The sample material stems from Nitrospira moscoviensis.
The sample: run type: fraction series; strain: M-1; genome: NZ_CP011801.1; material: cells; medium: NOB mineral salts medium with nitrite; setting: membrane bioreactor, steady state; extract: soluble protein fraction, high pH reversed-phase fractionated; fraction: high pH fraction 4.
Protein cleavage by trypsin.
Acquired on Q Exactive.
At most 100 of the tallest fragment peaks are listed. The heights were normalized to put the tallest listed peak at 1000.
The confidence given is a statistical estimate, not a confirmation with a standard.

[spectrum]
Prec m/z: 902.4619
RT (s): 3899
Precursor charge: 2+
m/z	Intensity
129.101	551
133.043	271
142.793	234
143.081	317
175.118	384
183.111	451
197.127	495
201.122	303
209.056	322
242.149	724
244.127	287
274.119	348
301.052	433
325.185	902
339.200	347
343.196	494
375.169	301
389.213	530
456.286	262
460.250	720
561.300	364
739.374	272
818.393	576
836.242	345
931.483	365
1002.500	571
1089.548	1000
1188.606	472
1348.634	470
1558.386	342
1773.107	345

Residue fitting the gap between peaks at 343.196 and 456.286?
Peak-to-peak difference 113.090; matches leucine or isoleucine (L/I), residue mass 113.084.

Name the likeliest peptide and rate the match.
AAVTLC(+57.02)VSALEQTANQK - 99%

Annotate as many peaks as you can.
129.101  y1-H2O
133.043  imm C(cam)
143.081  b2
183.111  int(VT-H2O)
201.122  int(VT)
242.149  b3
274.119  int(LC(+57.02))
325.185  b4-H2O
343.196  b4
375.169  int(TLC(+57.02))
389.213  y3
456.286  b5
460.250  y4
561.300  y5
818.393  y7
931.483  y8
1089.548  y10
1188.606  y11
1348.634  y12